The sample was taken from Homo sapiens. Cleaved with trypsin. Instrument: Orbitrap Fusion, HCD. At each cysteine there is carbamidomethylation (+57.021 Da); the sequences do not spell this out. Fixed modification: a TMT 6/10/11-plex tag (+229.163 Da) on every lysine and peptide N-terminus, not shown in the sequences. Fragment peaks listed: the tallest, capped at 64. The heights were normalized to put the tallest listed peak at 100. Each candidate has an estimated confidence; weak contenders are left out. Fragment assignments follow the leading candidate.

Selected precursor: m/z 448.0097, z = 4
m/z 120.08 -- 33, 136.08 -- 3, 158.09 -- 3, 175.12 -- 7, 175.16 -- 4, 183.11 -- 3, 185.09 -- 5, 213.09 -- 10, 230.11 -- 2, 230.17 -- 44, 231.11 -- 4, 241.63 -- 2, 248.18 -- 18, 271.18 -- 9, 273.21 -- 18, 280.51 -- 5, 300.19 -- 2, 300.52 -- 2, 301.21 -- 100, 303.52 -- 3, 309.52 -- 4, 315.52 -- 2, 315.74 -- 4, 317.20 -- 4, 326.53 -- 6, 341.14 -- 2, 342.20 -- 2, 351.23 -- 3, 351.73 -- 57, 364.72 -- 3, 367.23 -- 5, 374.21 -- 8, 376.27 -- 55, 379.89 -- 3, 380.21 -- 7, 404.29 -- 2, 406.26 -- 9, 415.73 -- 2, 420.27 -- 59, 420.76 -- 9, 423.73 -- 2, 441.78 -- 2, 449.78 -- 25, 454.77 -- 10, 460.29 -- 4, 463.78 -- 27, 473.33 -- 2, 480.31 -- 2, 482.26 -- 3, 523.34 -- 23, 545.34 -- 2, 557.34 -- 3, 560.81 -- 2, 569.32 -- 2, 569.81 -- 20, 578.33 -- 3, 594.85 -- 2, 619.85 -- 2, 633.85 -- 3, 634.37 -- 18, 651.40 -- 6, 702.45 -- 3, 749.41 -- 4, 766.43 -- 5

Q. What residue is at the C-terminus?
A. Lysine [K].

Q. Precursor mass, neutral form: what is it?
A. M = (m/z − 1.00728) × 4 = 1788.010 Da.

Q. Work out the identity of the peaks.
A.
- y_1 +K, 376.27
- y_2 +F, 523.34
- y_3 +Q, 651.40
- y_4 +D, 766.43
- b_2 +KD, 702.45
- b_2^2, 351.73
- b_3^3 +H, 280.51
- b_4^2 +S, 463.78
- b_4^3, 309.52
- b_6^2 +PD, 569.81
- b_6^3, 380.21
- b_7^2 +Q, 633.85
- y_3-NH3, 634.37
- y_4-NH3, 749.41
- y_5-NH3^2, 423.73
- b_4-H2O^2, 454.77
- b_6-H2O^2, 560.81
- int. SP, 185.09
- int. PD, 213.09
- int. PDQ, 341.14
- imm F, 120.08
- whole tag, 230.17

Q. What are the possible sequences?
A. KDHSPDQFK
Assignment confidence: 99%
Alternative assignments: none

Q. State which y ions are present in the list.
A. y1, y2, y3 and y4.

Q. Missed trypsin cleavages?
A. The sequence shows 1: after K1.